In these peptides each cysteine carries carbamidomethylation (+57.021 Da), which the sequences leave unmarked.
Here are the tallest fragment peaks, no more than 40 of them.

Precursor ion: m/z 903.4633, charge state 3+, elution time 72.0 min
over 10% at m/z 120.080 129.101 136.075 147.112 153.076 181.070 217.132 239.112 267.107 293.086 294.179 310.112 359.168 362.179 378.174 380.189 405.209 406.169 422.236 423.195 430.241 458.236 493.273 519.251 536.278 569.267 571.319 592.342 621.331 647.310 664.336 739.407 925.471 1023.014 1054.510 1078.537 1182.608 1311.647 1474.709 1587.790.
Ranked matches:
  [Carbamyl]-HELLQPFNVLYEKEGEFVAQFK, firm
Modifications: carbamylation on the N-terminus
Theoretical neutral mass: 2707.3646 Da
Error: +1.3 ppm
Bonds covered: 17 of 21
Protein match: Proliferation-associated protein 2G4 (PA2G4, Q9UQ80)
Species: Homo sapiens
Measured neutral mass: 2707.368 Da
Assignments:
120.080: immonium F
129.101: y(1)-H2O
136.075: immonium Y
147.112: y(1)
153.076: a(1)
181.070: b(1)
294.179: y(2)
310.112: b(2)
359.168: internal-PFN
405.209: y(3)-NH3
422.236: y(3)
423.195: b(3)
458.236: internal-PFNV
493.273: y(4)
519.251: y(9)-NH3++
536.278: b(4)
571.319: internal-PFNVL
592.342: y(5)
647.310: b(5)-NH3
664.336: b(5)
739.407: y(6)
925.471: y(8)
1023.014: y(17)++
1054.510: y(9)
1078.537: y(18)-NH3++
1182.608: y(10)
1311.647: y(11)
1474.709: y(12)
1587.790: y(13)

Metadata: Sample from Homo sapiens. Sample conditions: clinical group: histologically normal; time: fetal; material: heart; extract: basic reversed-phase peptide fractionation; method: basic reversed-phase fractionation, LTQ Orbitrap Elite; fraction: 21. The enzyme used for digestion was trypsin. Fragmentation: HCD.